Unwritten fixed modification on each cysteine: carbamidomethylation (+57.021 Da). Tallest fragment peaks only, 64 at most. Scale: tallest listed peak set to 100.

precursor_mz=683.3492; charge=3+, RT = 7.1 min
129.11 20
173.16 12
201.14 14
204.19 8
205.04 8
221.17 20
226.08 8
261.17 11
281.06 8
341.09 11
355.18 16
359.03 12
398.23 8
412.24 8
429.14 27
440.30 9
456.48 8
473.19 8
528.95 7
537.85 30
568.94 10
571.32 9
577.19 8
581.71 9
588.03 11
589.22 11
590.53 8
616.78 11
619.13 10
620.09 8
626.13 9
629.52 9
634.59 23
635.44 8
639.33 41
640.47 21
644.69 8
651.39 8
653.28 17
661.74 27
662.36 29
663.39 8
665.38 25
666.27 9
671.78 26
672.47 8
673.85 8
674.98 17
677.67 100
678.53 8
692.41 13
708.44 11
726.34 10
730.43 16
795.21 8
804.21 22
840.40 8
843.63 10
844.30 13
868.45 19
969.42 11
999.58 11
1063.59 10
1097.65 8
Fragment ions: 129.11 [y1-18] | 173.16 [a2] | 201.14 [b2] | 261.17 [y2] | 398.23 [y3] | 412.24 [b7^2] | 571.32 [b5-18] | 616.78 [y15^3] | 661.74 [y11^2] | 677.67 [parent-18^3] | 708.44 [b6-18] | 726.34 [b6] | 730.43 [y12^2] | 804.21 [y13^2] | 840.40 [y7] | 969.42 [y8] | 1097.65 [y9]
Peptide matches: {"EALKFHPQKEAENQHNK": 0.99}
Source protein: Beta-1,4-glucuronyltransferase 1 (B4GAT1, O43505) | Taxon: Homo sapiens | Stretches of unproven order: E1-A2, L3-K4, A11-Q14, N16-K17

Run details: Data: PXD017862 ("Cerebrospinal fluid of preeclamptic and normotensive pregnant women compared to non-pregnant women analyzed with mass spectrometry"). Sample organism: Homo sapiens. Experimental condition: material: cerebrospinal fluid. Digest: trypsin. Mass spectrometer used: Orbitrap Fusion Lumos. The fragment scans are low resolution (about ±0.5 m/z).